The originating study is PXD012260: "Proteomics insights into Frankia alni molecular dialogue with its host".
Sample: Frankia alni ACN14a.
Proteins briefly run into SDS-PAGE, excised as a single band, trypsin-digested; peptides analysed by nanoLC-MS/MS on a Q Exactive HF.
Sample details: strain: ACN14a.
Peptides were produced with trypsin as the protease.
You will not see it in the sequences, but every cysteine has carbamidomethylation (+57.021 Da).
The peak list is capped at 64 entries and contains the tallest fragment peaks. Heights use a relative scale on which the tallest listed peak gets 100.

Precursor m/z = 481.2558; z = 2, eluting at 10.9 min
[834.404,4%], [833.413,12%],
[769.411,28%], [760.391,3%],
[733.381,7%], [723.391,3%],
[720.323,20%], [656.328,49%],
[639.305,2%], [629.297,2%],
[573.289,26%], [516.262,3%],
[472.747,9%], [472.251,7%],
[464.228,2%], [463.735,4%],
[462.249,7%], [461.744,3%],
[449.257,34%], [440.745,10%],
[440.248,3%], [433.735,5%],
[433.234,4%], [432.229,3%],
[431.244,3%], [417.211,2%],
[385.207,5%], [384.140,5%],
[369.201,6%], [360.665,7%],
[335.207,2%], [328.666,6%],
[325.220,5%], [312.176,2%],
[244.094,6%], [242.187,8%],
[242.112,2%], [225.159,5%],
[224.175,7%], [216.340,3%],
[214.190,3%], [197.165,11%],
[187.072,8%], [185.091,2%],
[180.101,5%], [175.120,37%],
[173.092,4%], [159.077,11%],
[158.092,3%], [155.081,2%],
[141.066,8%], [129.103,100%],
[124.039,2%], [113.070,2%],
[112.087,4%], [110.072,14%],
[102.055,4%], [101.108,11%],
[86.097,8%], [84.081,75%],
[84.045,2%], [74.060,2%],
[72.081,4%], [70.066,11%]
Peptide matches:
  KLM(ox)GFGHR (99%)
Molecular formula: C42H68N14O10S
Monoisotopic mass: 960.4964 Da
Precursor mass error: +0.7 ppm
Backbone bonds with an ion: 7 of 7
Protein's organism: Frankia alni
Neutral mass: 960.497 Da
Residues whose order the peaks leave open: none
Fragment annotation: 84.081 -> imm K-17 | 86.097 -> imm L/I | 101.108 -> a1 | 110.072 -> imm H | 112.087 -> imm R-17 | 158.092 -> y1-17 | 175.120 -> y1 | 214.190 -> a2 | 224.175 -> b2-18 | 225.159 -> b2-17 | 242.187 -> b2 | 312.176 -> y2 | 328.666 -> y6-64(2+) | 360.665 -> y6(2+) | 369.201 -> y3 | 385.207 -> y7-64(2+) | 417.211 -> y7(2+) | 449.257 -> precursor-64(2+) | 472.251 -> precursor-18(2+) | 472.747 -> precursor-17(2+) | 516.262 -> y4 | 573.289 -> y5 | 656.328 -> y6-64 | 720.323 -> y6 | 723.391 -> b7-64 | 769.411 -> y7-64 | 833.413 -> y7